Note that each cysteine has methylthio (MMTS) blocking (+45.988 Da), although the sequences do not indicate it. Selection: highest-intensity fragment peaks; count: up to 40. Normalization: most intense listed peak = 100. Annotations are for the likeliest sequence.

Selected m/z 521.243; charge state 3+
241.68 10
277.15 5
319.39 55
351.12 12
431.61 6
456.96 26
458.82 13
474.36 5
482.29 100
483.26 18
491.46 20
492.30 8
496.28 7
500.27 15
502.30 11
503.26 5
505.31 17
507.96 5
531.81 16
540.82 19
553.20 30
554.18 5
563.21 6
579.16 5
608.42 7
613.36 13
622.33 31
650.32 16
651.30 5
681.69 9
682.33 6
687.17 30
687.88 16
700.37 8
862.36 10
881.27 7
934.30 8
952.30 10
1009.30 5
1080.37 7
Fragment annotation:
| m/z | ion |
|---|---|
| 319.39 | y3+ |
| 482.29 | y4+ |
| 241.68 | y4++ |
| 553.20 | y5+ |
| 277.15 | y5++ |
| 700.37 | y6+ |
| 456.96 | y8++ |
| 500.27 | y9++ |
| 681.69 | y12++ |
| 563.21 | b5+ |
| 650.32 | b6+ |
| 862.36 | b8+ |
| 431.61 | b8++ |
| 505.31 | b9++ |
| 1080.37 | b10+ |
| 540.82 | b10++ |
| 622.33 | b11++ |
| 491.46 | y9-H2O++ |
| 496.28 | b9-H2O++ |
| 531.81 | b10-H2O++ |
| 613.36 | b11-H2O++ |
| 483.26 | y4+ M+1 |
| 554.18 | y5+ M+1 |
| 651.30 | b6+ M+1 |
Candidate peptides:
- AKLTCSPDFAYGSR: 99%
Modified residues: only the fixed ones | Calculated monoisotopic mass: 1560.7065 Da | Bonds covered: 7 of 13 | Species: Bemisia tabaci | Precursor neutral mass: 1560.707 Da | Residues the ladder does not order: A1-K2, L3-C5, P7-D8, G12-R14

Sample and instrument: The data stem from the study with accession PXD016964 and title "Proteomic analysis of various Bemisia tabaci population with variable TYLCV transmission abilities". Sample organism: Bemisia tabaci. Sample details: material: whole adult insects; medium: cotton seedlings. Cleavage enzyme: trypsin. The instrument was LTQ Orbitrap Velos. MS2 resolution: low (0.5 m/z tolerance).